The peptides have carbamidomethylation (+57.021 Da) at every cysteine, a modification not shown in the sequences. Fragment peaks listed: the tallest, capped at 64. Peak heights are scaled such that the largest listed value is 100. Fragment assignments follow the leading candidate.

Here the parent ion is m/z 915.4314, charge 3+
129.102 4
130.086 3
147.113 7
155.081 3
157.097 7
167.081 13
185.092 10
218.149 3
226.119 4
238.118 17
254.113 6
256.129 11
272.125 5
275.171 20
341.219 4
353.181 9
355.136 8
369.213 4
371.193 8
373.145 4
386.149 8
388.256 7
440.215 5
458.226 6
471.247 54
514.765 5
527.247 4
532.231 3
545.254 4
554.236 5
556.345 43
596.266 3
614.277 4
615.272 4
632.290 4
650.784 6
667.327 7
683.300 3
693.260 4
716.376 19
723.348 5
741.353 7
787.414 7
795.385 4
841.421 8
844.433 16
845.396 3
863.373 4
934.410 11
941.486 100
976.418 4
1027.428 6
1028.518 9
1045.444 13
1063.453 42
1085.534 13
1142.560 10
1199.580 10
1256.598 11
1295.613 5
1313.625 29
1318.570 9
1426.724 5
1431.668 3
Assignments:
147.113  y1 +K
218.149  y2 +A
275.171  y3 +G
388.256  y4 +L
556.345  y6 +PA
716.376  y7 +C
787.414  y8 +A
844.433  y9 +G
941.486  y10 +P
471.247  y10++
1028.518  y11 +S
514.765  y11++
1085.534  y12 +G
1142.560  y13 +G
1199.580  y14 +G
1256.598  y15 +G
1313.625  y16 +G
841.421  y20++
185.092  b2 +SP
272.125  b3 +S
371.193  b4 +V
458.226  b5 +S
545.254  b6 +S
632.290  b7 +S
863.373  b10 +SSG
934.410  b11 +A
1063.453  b12 +E
1318.570  b15 +PSA
1431.668  b16 +L
129.102  y1-H2O
130.086  y1-NH3
1295.613  y16-H2O
167.081  b2-H2O
254.113  b3-H2O
353.181  b4-H2O
440.215  b5-H2O
527.247  b6-H2O
614.277  b7-H2O
1045.444  b12-H2O
157.097  a2
155.081  internal PG
226.119  internal PGA
238.118  internal PSA-H2O
256.129  internal PSA
369.213  internal PSAL
386.149  internal PGAC
554.236  internal PGACPA
Top candidate: SPSVSSSSSGAEPSALGGGGGSPGACPALGAK
Certainty: high, 99%
Runners-up: none
Modifications: only the fixed ones
Formula: C111H182N34O45S
Precursor mass error: +0.2 ppm
Explained intensity: 88%
Bond coverage: 25 of 31
Protein: Reticulon-3 (Rtn3, Q9ES97)
Residues: 10-41
Specificity: one end was not made by the enzyme
Residues whose order the peaks leave open: S1-P2, S8-G10, P13-A15, P27-A28

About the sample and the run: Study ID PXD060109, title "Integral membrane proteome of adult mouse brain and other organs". Sampled organism(s): Mus musculus. Membrane preparations extracted with 100 mM Na2CO3 pH 11, pellets solubilized in ComplexioLyte91, short SDS-PAGE, in-gel tryptic digestion; nanoLC C18 reversed-phase, LTQ Orbitrap XL (also Q Exactive HF-X), label-free quantification. Recorded for this sample: genotype: wild type; material: kidney; extract: integral membrane fraction (carbonate-extracted); time: adult. The digesting enzyme was trypsin.